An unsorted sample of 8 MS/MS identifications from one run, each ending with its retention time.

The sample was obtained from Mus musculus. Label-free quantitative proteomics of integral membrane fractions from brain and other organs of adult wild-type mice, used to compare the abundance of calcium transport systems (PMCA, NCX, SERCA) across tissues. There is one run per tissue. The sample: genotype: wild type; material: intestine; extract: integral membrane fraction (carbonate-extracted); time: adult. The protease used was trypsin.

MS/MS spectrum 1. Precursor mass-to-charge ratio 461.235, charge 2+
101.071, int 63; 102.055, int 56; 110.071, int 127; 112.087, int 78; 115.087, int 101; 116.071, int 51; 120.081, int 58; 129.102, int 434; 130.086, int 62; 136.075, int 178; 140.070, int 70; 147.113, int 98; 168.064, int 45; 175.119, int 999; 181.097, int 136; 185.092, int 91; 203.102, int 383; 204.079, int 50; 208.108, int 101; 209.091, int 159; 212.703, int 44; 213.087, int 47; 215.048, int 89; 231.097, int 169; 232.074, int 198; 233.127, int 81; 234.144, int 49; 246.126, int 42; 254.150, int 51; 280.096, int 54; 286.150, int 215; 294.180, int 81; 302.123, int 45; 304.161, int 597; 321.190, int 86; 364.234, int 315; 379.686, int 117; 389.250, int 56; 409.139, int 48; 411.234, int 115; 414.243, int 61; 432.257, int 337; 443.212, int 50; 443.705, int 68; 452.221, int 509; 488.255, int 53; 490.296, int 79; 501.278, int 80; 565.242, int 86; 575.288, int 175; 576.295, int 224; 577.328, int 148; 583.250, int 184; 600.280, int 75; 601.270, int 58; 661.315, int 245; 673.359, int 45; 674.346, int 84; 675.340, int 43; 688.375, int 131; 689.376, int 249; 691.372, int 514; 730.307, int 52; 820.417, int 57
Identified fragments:
m/z 175.119: y1
m/z 691.372: y6
m/z 203.102: a2
m/z 231.097: b2
m/z 577.328: y5
m/z 674.346: y6-NH3
m/z 490.296: y4
m/z 112.087: immonium R-NH3
m/z 820.417: y7
m/z 389.250: y3
m/z 102.055: immonium E
m/z 213.087: b2-H2O
m/z 673.359: y6-H2O
Candidate sequences:
- TENSTLTR [99%]
RT (min): 21.8

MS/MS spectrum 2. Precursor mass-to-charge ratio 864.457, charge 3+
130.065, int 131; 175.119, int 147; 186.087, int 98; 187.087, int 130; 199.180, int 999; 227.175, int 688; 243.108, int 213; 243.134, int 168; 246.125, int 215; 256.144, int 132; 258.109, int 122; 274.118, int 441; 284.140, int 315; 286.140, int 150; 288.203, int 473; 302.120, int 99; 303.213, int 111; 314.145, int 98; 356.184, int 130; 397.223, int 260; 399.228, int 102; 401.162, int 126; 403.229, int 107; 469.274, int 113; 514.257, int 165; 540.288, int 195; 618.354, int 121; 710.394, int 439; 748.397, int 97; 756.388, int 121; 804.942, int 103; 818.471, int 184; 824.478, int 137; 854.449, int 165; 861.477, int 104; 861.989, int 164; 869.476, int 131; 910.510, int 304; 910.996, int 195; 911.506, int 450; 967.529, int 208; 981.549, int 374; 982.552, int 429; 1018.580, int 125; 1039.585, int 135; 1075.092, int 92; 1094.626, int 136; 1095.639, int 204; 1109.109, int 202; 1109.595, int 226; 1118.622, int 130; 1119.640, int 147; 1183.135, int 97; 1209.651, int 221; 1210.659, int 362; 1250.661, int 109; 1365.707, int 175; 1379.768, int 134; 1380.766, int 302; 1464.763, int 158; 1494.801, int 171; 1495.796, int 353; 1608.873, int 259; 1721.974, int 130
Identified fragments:
m/z 274.118: b2
m/z 397.223: int(PWL)
m/z 1109.595: b10-H2O
m/z 246.125: a2
m/z 967.529: y18^2
m/z 1109.109: y20^2
m/z 910.996: y17^2
m/z 818.471: y7
m/z 1365.707: y12
m/z 854.449: y16^2
m/z 1464.763: y13
m/z 1119.640: y10
m/z 1018.580: y9
m/z 618.354: y5
m/z 303.213: y2
m/z 1250.661: y11
Candidate sequences:
- SWTPWLLSGVVDMTSLSLLSDRK [99%]
Looks chimeric with: ILESAGGQIIIDGIDIASIGLHDLR [z=3] - y1 175.119, b2 227.175, y2 288.203, y3 403.229, y4 540.288, y6 710.394, b8 756.388, b9 869.476, y8 910.510, y9 981.549, b10 982.552, y10 1094.626, b11 1095.639, y11 1209.651, b12 1210.659, y13 1379.768, b14 1380.766, b15 1495.796, b16 1608.873
RT (min): 143.9

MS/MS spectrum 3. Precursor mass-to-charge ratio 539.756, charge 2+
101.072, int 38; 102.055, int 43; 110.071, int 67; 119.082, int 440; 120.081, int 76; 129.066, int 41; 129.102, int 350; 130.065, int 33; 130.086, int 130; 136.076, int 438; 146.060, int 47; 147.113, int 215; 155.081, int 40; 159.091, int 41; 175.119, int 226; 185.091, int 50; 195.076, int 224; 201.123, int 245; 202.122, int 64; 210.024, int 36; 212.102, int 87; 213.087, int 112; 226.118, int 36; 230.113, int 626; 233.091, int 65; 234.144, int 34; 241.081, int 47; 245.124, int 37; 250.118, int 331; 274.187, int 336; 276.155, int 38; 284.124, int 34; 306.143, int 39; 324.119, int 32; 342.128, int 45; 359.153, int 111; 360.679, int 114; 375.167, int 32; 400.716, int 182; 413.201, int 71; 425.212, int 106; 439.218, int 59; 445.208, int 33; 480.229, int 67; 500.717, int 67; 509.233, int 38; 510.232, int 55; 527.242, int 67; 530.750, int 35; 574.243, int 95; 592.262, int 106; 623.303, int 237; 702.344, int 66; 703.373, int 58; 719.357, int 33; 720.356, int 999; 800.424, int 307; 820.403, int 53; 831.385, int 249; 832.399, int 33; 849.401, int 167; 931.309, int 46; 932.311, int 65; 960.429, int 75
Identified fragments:
m/z 720.356: y6
m/z 230.113: b2
m/z 136.076: immonium Y
m/z 129.102: y1-H2O
m/z 831.385: y7-H2O
m/z 623.303: y5
m/z 147.113: y1
m/z 849.401: y7
m/z 130.086: y1-NH3
m/z 360.679: y6^2
m/z 213.087: b2-NH3
m/z 359.153: b3
m/z 212.102: b2-H2O
m/z 960.429: y8-NH3
m/z 480.229: y8-H2O^2
m/z 702.344: y6-H2O
m/z 439.218: y3
m/z 185.091: int(PS)
m/z 342.128: b3-NH3
m/z 102.055: immonium E
m/z 101.072: immonium Q
m/z 276.155: y2
m/z 530.750: p-H2O^2
m/z 445.208: int(PPSY)
Candidate sequences:
- TQEPPSYEK [99%]
RT (min): 31.0

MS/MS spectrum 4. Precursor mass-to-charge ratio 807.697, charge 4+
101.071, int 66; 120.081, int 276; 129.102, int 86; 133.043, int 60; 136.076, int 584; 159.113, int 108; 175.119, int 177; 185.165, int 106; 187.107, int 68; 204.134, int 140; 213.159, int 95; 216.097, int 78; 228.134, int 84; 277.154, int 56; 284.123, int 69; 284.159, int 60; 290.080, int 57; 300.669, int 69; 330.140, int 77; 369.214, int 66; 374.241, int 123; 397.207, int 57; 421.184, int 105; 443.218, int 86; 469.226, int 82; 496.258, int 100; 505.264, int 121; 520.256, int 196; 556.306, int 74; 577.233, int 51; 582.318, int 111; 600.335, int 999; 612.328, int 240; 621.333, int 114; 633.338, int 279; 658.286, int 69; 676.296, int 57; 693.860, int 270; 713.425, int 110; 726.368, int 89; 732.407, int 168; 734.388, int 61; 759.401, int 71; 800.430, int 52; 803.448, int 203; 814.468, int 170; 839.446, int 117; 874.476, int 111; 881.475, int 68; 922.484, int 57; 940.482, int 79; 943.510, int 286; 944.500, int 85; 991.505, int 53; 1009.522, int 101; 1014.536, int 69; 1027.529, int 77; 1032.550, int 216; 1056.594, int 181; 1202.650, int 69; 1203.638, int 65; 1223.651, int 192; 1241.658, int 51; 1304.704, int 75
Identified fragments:
m/z 600.335: y6
m/z 136.076: immonium Y
m/z 943.510: y9
m/z 803.448: p-NH3^4
m/z 1223.651: b12-H2O
m/z 1056.594: y10
m/z 814.468: y8
m/z 204.134: y2
m/z 374.241: y4
m/z 839.446: b8
m/z 582.318: b5
m/z 713.425: y7
m/z 159.113: y3^2
m/z 185.165: int(LV-CO)
m/z 1009.522: b10-H2O
m/z 213.159: int(LV)
m/z 726.368: b7
m/z 129.102: y1-H2O
m/z 228.134: int(NL)
m/z 469.226: b4
m/z 216.097: int(SQ)
m/z 330.140: int(SQN)
m/z 1027.529: b10
m/z 284.123: int(PEG)
m/z 300.669: y6^2
m/z 187.107: y2-NH3
m/z 101.071: immonium Q
m/z 922.484: b9-H2O
m/z 397.207: int(IPEG)
m/z 277.154: int(YL)
m/z 1241.658: b12
Candidate sequences:
- LPEEISGLTSLTYLVISQNLLETIPEGIGK [99%]
Looks chimeric with: SVC[+57.0215]ETVLM[+15.9949]DFDALVQAQTGLGTAAVIVMDR [z=4] - y1 175.119, y3 421.184, y4 520.256, b5 577.233, y5 633.338, b6 676.296, y6 732.407, y8 874.476, y10 1032.550, y12 1202.650
RT (min): 148.2

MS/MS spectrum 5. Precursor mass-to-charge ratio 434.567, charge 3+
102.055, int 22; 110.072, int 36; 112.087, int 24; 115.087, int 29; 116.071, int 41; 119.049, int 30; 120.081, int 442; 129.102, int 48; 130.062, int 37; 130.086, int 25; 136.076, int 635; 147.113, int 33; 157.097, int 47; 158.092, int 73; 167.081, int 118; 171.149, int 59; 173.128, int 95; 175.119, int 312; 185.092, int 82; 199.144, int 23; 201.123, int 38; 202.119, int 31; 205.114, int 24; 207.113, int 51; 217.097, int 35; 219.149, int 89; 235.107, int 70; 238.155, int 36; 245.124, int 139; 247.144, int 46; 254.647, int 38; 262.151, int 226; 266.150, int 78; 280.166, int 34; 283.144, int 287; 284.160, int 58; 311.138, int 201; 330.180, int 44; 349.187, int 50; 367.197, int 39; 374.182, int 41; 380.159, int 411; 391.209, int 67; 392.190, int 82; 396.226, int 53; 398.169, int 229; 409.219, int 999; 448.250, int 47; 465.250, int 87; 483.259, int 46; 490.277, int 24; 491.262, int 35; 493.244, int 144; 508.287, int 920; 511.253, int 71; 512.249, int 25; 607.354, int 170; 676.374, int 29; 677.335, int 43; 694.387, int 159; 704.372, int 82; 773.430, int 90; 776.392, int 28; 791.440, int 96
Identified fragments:
m/z 409.219: y3
m/z 508.287: y4
m/z 136.076: immonium Y
m/z 120.081: immonium F
m/z 380.159: b3-H2O
m/z 175.119: y1
m/z 283.144: a2
m/z 398.169: b3
m/z 262.151: y2
m/z 311.138: b2
m/z 607.354: y5
m/z 694.387: y6
m/z 493.244: b4-H2O
m/z 245.124: y2-NH3
m/z 167.081: int(PS-H2O)
m/z 791.440: y7
m/z 173.128: int(SL-CO)
m/z 773.430: y7-H2O
m/z 219.149: int(VF-CO)
m/z 185.092: int(PS)
m/z 392.190: y3-NH3
m/z 266.150: int(PSV-H2O)
m/z 158.092: y1-NH3
m/z 511.253: b4
m/z 235.107: int(FS)
m/z 391.209: y3-H2O
m/z 171.149: int(VV-CO)
m/z 284.160: int(PSV)
m/z 396.226: y7^2
m/z 207.113: int(FS-CO)
m/z 157.097: int(PS-CO)
m/z 483.259: a4
m/z 247.144: int(VF)
m/z 201.123: int(SL)
m/z 254.647: y4^2
m/z 491.262: y4-NH3
m/z 217.097: int(FS-H2O)
m/z 676.374: y6-H2O
m/z 776.392: b7-H2O
m/z 112.087: immonium R-NH3
m/z 205.114: y3^2
m/z 490.277: y4-H2O
m/z 199.144: int(VV)
Candidate sequences:
- YFSLPSVVFSR [99%]
RT (min): 126.9

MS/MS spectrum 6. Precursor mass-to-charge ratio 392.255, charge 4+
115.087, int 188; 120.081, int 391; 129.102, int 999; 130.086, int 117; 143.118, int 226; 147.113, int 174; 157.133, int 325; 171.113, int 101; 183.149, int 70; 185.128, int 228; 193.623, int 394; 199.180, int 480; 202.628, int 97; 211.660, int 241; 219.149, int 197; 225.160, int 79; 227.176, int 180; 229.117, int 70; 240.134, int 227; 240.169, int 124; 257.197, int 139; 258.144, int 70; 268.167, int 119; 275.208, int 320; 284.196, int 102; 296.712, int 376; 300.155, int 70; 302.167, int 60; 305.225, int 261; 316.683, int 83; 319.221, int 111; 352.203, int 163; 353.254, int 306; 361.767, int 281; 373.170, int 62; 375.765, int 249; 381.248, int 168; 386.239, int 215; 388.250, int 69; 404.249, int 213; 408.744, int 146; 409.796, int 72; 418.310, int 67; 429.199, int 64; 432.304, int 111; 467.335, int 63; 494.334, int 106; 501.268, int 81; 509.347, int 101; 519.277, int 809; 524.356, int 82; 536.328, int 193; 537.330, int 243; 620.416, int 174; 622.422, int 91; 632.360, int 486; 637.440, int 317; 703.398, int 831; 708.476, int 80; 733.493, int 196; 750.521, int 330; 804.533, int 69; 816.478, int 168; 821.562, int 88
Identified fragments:
m/z 129.102: b2^2
m/z 703.398: y6
m/z 519.277: y4
m/z 632.360: y5
m/z 199.180: int(LL-CO)
m/z 193.623: y3-H2O^2
m/z 750.521: b7
m/z 157.133: int(IA-CO)
m/z 275.208: y2
m/z 637.440: b6
m/z 375.765: b7^2
m/z 185.128: int(IA)
m/z 240.134: int(EK-H2O)
m/z 143.118: int(LG-CO)
m/z 386.239: y3-H2O
m/z 404.249: y3
m/z 733.493: b7-NH3
m/z 227.176: int(LL)
m/z 620.416: b6-NH3
m/z 147.113: y1
m/z 381.248: int(PLGL)
m/z 816.478: y7
m/z 352.203: y6^2
m/z 408.744: y7^2
m/z 257.197: b2
m/z 240.169: b2-NH3
m/z 268.167: int(PLG)
m/z 130.086: y1-NH3
m/z 432.304: b8^2
m/z 319.221: b6^2
m/z 494.334: int(PLGLL)
m/z 284.196: int(LGL)
m/z 171.113: int(LG)
m/z 202.628: y3^2
m/z 316.683: y5^2
m/z 524.356: b5
m/z 501.268: y4-H2O
m/z 300.155: int(ALD)
m/z 258.144: int(EK)
m/z 229.117: int(LD)
m/z 429.199: int(ALDE)
m/z 467.335: b4
m/z 373.170: int(DEK)
Candidate sequences:
- KKPLGLLIALDEKK [99%]
RT (min): 78.4

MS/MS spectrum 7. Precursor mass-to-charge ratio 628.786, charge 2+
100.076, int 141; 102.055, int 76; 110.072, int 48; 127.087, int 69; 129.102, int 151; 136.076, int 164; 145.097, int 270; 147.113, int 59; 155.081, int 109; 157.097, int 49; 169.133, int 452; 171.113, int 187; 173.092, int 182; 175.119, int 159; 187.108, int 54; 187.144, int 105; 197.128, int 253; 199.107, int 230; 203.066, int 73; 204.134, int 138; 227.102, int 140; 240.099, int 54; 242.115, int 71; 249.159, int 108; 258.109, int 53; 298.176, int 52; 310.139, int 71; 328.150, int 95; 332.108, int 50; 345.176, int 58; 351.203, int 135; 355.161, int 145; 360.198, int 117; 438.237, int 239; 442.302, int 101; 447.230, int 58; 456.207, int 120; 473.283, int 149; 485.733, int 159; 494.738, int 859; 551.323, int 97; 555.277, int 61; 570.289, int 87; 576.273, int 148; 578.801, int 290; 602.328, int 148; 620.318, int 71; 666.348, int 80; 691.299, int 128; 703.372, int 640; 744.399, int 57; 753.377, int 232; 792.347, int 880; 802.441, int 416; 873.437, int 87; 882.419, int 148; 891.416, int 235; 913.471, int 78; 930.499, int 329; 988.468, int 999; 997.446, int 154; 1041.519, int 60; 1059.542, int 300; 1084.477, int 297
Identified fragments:
m/z 1084.477: y10
m/z 145.097: a2
m/z 438.237: y4
m/z 753.377: y7
m/z 173.092: b2
m/z 997.446: y9
m/z 129.102: y1-H2O
m/z 882.419: y8
m/z 204.134: y2
m/z 351.203: y3
m/z 155.081: b2-H2O
m/z 551.323: y5
m/z 666.348: y6
m/z 102.055: immonium E
m/z 242.115: b3-H2O
m/z 147.113: y1
m/z 187.108: y2-NH3
Candidate sequences:
- ATSDESDISFGK [99%]
RT (min): 57.3

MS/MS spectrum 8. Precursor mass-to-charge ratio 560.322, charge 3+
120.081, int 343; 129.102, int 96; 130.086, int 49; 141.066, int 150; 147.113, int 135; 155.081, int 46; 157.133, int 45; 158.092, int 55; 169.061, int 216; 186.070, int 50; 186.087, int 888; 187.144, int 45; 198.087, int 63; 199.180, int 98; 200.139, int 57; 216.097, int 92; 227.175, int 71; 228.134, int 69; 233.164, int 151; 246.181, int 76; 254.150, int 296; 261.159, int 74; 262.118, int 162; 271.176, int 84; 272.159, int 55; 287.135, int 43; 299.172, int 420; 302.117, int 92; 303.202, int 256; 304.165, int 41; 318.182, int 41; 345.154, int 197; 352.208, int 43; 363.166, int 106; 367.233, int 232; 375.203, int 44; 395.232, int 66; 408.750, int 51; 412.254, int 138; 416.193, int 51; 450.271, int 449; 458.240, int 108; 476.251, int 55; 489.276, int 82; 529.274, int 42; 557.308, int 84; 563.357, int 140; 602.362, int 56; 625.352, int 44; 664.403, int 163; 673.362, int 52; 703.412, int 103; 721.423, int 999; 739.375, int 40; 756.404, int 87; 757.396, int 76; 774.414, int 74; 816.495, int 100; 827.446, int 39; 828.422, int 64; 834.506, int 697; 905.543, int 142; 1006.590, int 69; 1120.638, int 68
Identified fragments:
m/z 721.423: y7
m/z 186.087: b2
m/z 834.506: y8
m/z 450.271: y4
m/z 299.172: b3
m/z 120.081: immonium F
m/z 254.150: int(LGT-H2O)
m/z 303.202: y3
m/z 169.061: b2-NH3
m/z 345.154: int(FNT-H2O)
m/z 664.403: y6
m/z 262.118: int(FN)
m/z 233.164: int(IF-CO)
m/z 905.543: y9
m/z 563.357: y5
m/z 412.254: b4
m/z 147.113: y1
m/z 363.166: int(FNT)
m/z 703.412: y7-H2O
m/z 816.495: y8-H2O
m/z 199.180: int(II-CO)
m/z 129.102: y1-H2O
m/z 216.097: int(NT)
m/z 756.404: b7-H2O
m/z 271.176: a3
m/z 246.181: y2
m/z 261.159: int(IF)
m/z 774.414: b7
m/z 227.175: int(II)
m/z 1006.590: y10
m/z 228.134: int(NI)
m/z 1120.638: y11
m/z 395.232: b4-NH3
m/z 828.422: b8-NH3
m/z 198.087: int(NT-H2O)
m/z 200.139: int(NI-CO)
m/z 272.159: int(LGT)
m/z 476.251: int(IFNT)
m/z 158.092: a2
m/z 673.362: b6
m/z 408.750: y8-H2O^2
m/z 130.086: y1-NH3
m/z 375.203: int(IFN)
m/z 625.352: y12-H2O^2
m/z 352.208: y7-H2O^2
m/z 287.135: int(NTA)
m/z 318.182: int(IFG)
m/z 304.165: int(FGV)
m/z 827.446: b8-H2O
Candidate sequences:
- ANIIFNTALGTIFGVK [99%]
RT (min): 139.8